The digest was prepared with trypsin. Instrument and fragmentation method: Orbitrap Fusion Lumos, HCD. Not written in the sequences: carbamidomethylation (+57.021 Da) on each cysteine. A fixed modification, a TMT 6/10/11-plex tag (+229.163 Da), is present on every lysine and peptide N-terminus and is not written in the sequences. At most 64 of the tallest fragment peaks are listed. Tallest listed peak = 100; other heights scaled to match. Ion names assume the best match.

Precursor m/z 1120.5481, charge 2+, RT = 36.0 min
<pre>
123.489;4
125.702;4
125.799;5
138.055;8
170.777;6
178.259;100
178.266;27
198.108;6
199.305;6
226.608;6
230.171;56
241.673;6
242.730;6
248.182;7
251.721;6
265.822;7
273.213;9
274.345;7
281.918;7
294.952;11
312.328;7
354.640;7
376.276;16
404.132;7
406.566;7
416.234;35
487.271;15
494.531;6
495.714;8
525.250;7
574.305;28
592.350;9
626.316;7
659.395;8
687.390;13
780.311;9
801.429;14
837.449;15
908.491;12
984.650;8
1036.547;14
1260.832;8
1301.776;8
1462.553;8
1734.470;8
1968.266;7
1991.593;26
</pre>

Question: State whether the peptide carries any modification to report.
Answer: No modifications to list.

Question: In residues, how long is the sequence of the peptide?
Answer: 18 residues long.

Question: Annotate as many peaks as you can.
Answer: {"y1 +K": 376.276, "y3 +SE": 592.350, "y6 +GST": 837.449, "y7 +A": 908.491, "y9 +GA": 1036.547, "b2 +AD": 416.234, "b3 +A": 487.271, "b4 +S": 574.305, "b5 +L": 687.390, "b6 +N": 801.429, "a1": 273.213, "a5": 659.395, "whole tag": 230.171}

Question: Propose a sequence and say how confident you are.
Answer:
* ADASLNNCEGAAGSTSEK	confident

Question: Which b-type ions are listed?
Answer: b2, b3, b4, b5 and b6.

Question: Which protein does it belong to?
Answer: AN1-type zinc finger protein 5 (Zfand5, G3IGW8), residues 69 to 86.

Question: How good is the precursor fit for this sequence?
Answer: By calculation the m/z is 1120.5469, which means an error of +1.1 ppm.